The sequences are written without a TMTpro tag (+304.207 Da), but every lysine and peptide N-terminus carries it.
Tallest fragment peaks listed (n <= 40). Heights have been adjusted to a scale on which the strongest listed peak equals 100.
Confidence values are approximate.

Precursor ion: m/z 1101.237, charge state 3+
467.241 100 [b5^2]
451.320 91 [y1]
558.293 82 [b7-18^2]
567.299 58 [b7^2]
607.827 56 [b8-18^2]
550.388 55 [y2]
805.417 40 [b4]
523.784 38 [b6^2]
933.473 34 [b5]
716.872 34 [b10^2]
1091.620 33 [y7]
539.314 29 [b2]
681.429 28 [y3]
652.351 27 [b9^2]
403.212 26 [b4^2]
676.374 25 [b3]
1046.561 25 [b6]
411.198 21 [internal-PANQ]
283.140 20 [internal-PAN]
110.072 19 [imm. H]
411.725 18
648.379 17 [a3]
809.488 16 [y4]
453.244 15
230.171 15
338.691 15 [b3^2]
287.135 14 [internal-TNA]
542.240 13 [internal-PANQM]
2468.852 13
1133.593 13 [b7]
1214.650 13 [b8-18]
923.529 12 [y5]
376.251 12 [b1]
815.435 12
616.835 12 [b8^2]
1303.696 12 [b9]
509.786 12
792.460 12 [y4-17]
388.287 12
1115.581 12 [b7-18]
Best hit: AYHEQLSVAEITNACFEPANQMVK, 0.99
Mods: only the fixed ones; Theoretical neutral mass: 3300.6768 Da; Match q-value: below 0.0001; Measured neutral mass: 3300.689 Da; Order taken from the database: I11-E17, P18-A19

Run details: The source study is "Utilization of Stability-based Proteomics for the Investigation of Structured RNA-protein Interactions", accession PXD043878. The analysed material came from Homo sapiens. Sample details: strain: LNCaP; material: nuclear lysate. Peptides were generated by digestion with trypsin. Spectra were recorded on Orbitrap Exploris 480 using HCD fragmentation.